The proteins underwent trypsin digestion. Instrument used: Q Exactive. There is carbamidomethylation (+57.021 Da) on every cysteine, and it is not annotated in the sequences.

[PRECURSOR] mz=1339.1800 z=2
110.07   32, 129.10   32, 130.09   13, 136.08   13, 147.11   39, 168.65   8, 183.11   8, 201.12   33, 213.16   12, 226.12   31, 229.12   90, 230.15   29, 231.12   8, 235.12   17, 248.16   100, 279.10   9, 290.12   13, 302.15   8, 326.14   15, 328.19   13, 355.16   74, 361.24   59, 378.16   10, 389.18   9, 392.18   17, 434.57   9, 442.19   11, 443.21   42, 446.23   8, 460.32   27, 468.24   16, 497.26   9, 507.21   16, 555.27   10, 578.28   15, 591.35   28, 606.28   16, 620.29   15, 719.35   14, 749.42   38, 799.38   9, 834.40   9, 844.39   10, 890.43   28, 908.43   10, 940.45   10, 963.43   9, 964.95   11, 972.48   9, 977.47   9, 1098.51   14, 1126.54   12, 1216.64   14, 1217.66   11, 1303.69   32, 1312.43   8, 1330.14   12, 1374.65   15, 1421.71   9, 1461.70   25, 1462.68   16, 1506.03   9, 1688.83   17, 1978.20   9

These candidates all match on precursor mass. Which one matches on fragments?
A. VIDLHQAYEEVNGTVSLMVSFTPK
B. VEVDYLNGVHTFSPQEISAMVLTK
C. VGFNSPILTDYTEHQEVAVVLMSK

B - VEVDYLNGVHTFSPQEISAMVLTK. Matched b and y ions per candidate: 3 for A, 18 for B and 1 for C.

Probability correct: 0.99
Fragment assignments:
| m/z | ion |
|---|---|
| 110.07 | H immonium |
| 129.10 | y1-H2O |
| 130.09 | y1-NH3 |
| 136.08 | Y immonium |
| 147.11 | y1 |
| 201.12 | a2 |
| 213.16 | int. VL |
| 226.12 | int. PQ |
| 229.12 | b2 |
| 230.15 | y2-H2O |
| 231.12 | int. MV |
| 248.16 | y2 |
| 290.12 | int. SAM |
| 302.15 | int. AMV |
| 328.19 | b3 |
| 355.16 | int. PQE |
| 361.24 | y3 |
| 389.18 | int. SAMV |
| 392.18 | int. DYL |
| 442.19 | int. SPQE |
| 443.21 | b4 |
| 460.32 | y4 |
| 468.24 | int. PQEI |
| 507.21 | int. EVDY |
| 555.27 | int. PQEIS |
| 578.28 | a5 |
| 591.35 | y5 |
| 606.28 | b5 |
| 719.35 | b6 |
| 749.42 | y7 |
| 890.43 | b8 |
| 908.43 | b16^2+ |
| 972.48 | b9-NH3 |
| 1126.54 | b10 |
| 1216.64 | y11 |
| 1303.69 | y12 |
| 1374.65 | b12 |
| 1461.70 | b13 |